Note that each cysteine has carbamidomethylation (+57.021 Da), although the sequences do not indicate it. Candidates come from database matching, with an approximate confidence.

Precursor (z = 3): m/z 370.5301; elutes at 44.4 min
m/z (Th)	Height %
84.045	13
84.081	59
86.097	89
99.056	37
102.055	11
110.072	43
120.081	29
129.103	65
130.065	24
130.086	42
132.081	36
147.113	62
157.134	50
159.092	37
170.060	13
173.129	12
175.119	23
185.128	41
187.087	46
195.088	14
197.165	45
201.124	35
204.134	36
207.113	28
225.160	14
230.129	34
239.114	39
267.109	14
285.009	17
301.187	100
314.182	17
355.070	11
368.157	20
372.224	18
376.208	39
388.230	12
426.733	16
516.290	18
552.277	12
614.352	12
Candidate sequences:
#1 AWTHELAPGK (confidence 99%)
Mods: none; Monoisotopic mass: 1108.5665 Da; Source protein: NADP-dependent oxidoreductase domain-containing protein (C07D8.6, P91020); Residues: 82-91; Species: Caenorhabditis elegans; Residues whose order the peaks leave open: A1-W2, E5-L6
Marked peaks: y1 147.11, y2 204.13, y3 301.19, y4 372.22, y6 614.35, y7^2 376.21, y8^2 426.73, y1-H2O 129.10, y1-NH3 130.09, a2 230.13, int. LA-CO 157.13, int. LA 185.13, int. TH 239.11, int. HE 267.11, int. THE 368.16, imm E-H2O 84.05, imm K-NH3 84.08, imm L/I 86.10, imm E 102.06, imm H 110.07, imm W 159.09

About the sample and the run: Organisms in this study: Caenorhabditis elegans and Homo sapiens. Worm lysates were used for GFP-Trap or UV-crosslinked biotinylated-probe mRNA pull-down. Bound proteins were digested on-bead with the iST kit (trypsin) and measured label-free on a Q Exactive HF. Proteolytic enzyme: trypsin. Run on Q Exactive HF, fragmented with HCD.